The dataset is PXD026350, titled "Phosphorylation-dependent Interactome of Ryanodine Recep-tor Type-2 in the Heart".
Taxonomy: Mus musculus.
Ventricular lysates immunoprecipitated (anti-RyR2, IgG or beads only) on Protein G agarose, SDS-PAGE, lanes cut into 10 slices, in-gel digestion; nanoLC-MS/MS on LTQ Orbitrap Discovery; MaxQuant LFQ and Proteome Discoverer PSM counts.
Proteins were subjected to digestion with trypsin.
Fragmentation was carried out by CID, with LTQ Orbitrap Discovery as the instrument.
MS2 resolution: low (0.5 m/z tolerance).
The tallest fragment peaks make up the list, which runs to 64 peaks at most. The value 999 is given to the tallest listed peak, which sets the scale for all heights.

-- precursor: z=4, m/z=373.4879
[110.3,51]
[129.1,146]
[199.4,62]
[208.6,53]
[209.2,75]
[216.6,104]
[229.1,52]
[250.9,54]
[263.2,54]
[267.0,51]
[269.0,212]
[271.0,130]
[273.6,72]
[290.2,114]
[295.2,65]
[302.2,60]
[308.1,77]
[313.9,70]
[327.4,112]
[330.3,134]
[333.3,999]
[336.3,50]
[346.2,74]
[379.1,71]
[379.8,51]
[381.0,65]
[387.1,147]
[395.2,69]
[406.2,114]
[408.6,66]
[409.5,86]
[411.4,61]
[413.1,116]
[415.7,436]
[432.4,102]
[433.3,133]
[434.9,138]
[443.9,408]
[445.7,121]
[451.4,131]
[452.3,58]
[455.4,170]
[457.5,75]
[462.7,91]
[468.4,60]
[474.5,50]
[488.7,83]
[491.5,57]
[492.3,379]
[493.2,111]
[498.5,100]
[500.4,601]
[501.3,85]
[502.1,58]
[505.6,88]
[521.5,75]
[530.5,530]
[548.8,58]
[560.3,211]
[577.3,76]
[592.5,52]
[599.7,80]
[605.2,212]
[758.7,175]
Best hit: HAVALLKPTKVSAR
Match confidence: confident
Modifications: none
Chemical formula: C67H119N21O17
Precursor mass error: +8.8 ppm
Bonds covered: 10 of 13
Protein: Ubiquinone biosynthesis monooxygenase COQ6, mitochondrial (Coq6, Q8R1S0)
Residues: 324-337
Species: Mus musculus
Measured neutral mass: 1489.922 Da
Residues whose order the peaks leave open: H1-A2, S12-R14
Peak labels:
333.3,y3
500.4,y9++
530.5,b10++
415.7,b8++
443.9,y8++
492.3,b5
605.2,b6
560.3,y5
758.7,y7
387.1,b11+++
434.9,y8-H2O++
290.2,b3-H2O
493.2,b5 13C
432.4,y4
308.1,b3
209.2,b2
379.1,b4
592.5,y11++
229.1,y2-NH3
379.8,y7++